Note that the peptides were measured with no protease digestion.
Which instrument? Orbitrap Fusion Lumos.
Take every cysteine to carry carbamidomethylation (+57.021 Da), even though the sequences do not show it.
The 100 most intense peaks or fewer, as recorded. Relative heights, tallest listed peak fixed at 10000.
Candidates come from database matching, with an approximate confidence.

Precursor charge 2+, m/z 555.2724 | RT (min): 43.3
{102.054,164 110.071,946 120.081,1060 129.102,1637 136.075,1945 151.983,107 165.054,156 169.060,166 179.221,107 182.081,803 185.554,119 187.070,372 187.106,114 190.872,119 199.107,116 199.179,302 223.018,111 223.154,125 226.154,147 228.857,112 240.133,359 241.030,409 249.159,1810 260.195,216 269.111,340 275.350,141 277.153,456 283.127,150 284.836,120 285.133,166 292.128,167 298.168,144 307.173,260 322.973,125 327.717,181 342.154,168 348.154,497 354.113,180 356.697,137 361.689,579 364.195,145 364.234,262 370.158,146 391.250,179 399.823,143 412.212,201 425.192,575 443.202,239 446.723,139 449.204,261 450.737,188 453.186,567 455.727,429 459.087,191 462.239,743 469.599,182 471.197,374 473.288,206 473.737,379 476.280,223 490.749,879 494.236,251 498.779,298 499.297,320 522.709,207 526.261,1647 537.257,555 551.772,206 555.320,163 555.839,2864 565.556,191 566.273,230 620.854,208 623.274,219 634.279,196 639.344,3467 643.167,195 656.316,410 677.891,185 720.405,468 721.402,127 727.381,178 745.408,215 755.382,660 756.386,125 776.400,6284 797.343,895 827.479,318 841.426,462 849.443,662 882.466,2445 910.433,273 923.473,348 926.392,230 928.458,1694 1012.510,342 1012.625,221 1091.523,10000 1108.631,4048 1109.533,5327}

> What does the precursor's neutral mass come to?
1108.530 Da = 2 × (m/z − 1.00728).

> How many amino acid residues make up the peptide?
The peptide is 9 residues long.

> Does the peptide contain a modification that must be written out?
None to report.

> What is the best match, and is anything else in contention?
EGFHLRTSY
Assignment confidence: firm

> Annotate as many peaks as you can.
182.081 = y1; 269.111 = y2; 370.158 = y3; 526.261 = y4; 639.344 = y5; 776.400 = y6; 923.473 = y7; 462.239 = y7++; 490.749 = y8++; 187.070 = b2; 471.197 = b4; 841.426 = b7; 928.458 = b8; 169.060 = b2-H2O; 453.186 = b4-H2O; 566.273 = b5-H2O; 361.689 = b6-H2O++; 412.212 = b7-H2O++; 455.727 = b8-H2O++; 102.054 = a1; 443.202 = a4; 1109.533 = prec; 342.154 = internal GFH; 110.071 = immonium H; 120.081 = immonium F; 136.075 = immonium Y
Another precursor seems to contribute: LLHDQIEKL [z=2] - 260.195 = y2; 364.234 = b3; 720.405 = b6; 745.408 = y6; 849.443 = b7; 882.466 = y7